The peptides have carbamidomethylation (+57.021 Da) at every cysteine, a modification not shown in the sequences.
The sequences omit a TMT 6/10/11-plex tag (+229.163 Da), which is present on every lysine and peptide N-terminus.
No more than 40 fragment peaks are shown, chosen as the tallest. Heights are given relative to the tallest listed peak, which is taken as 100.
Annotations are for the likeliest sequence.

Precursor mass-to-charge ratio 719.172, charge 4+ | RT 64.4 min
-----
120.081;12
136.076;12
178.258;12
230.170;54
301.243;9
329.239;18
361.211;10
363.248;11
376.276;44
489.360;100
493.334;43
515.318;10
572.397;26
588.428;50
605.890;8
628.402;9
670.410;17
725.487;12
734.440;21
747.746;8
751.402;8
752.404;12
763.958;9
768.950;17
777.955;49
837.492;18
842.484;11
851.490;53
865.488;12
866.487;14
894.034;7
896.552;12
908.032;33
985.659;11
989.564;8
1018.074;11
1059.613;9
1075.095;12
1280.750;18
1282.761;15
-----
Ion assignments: y2 (489.36) | cleaved tag (230.17) | b11^2+ (851.49) | y3 (588.43) | b10^2+ (777.96) | y1 (376.28) | b4^2+ (493.33) | b12^2+ (908.03) | b9^2+ (734.44) | b1 (329.24) | b10-H2O^2+ (768.95) | b8^2+ (670.41) | immonium Y (136.08) | y6 (896.55) | b15^2+ (1075.10) | y4 (725.49) | immonium F (120.08) | b11-H2O^2+ (842.48) | b4 (985.66) | b14^2+ (1018.07) | y4^2+ (363.25) | b2 (515.32) | y7 (1059.61) | b3 (628.40) | a1 (301.24) | b7^2+ (605.89) | b13^2+ (989.56)
Call: VWIKPGAEQSFLYGNHVLK [almost certain, 99%]
Modified residues: only the fixed ones | Formula: C128[13C]12H216N29[15N]3O32 | Explained intensity: 80% | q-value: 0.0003 | Order not shown by the fragments: P5-A7

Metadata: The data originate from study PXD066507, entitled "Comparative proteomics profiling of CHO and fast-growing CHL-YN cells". In terms of species, the sample is from Cricetulus griseus. Conditions of this sample: tmt channels: CHO-K1-IgG cells, CHL-YN-IgG cells, lung tissue (triplicates); fraction: 23. The enzyme used for digestion was trypsin. Note that the data were acquired on Orbitrap Fusion Lumos with HCD fragmentation.